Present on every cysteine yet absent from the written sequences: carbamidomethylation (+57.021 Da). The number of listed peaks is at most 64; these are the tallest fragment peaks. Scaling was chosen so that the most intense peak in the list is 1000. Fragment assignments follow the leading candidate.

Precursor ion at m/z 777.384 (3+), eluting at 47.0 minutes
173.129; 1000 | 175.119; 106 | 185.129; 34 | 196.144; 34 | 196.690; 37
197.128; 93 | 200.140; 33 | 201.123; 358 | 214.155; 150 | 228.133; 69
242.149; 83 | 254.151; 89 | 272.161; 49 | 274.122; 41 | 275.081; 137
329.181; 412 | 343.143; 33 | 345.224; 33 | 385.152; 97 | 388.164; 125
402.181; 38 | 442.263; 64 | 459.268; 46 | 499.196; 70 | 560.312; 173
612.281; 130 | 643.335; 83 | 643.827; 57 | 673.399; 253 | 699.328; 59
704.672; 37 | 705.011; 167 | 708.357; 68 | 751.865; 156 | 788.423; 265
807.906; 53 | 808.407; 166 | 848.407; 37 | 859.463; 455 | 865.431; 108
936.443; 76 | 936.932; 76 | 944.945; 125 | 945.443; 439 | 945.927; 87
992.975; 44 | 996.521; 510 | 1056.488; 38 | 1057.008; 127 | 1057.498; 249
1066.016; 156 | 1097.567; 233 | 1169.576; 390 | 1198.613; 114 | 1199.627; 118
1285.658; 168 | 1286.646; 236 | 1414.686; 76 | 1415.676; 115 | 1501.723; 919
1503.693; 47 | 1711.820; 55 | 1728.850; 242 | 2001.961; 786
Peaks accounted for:
173.129,a2
175.119,y1
200.140,internal VQ-CO
201.123,b2
214.155,internal QL-CO
228.133,internal VQ
242.149,internal QL
274.122,internal LC
275.081,internal CN
329.181,b3
345.224,y3
388.164,internal LCN
402.181,internal QLC
442.263,b4
459.268,y4
560.312,y5
673.399,y6
788.423,y7
807.906,y15++
859.463,y8
936.443,b17++
944.945,y17++
992.975,y18-NH3++
996.521,y9
1057.008,y19-NH3++
1097.567,y10
1198.613,y11
1285.658,y12
1414.686,y13
1501.723,y14
1711.820,y16-NH3
1728.850,y16
2001.961,y18
Best candidate: TVQLCNISESTTHADITNAVR, confident
PTMs: only the fixed ones
Theoretical neutral mass: 2329.1332 Da
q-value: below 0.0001
Species: Sordaria macrospora
Measured neutral mass: 2329.130 Da
Stretches of unproven order: T1-V2, A19-V20

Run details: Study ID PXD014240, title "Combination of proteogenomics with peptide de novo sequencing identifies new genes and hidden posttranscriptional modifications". Organism: Sordaria macrospora. Experimental condition: strain: R19027 (wild type); genotype: wild type; genome: PRJNA391581; material: mycelium; time: 7 days; medium: BMM liquid medium; method: trypsin digestion, pH 8. Digested with trypsin.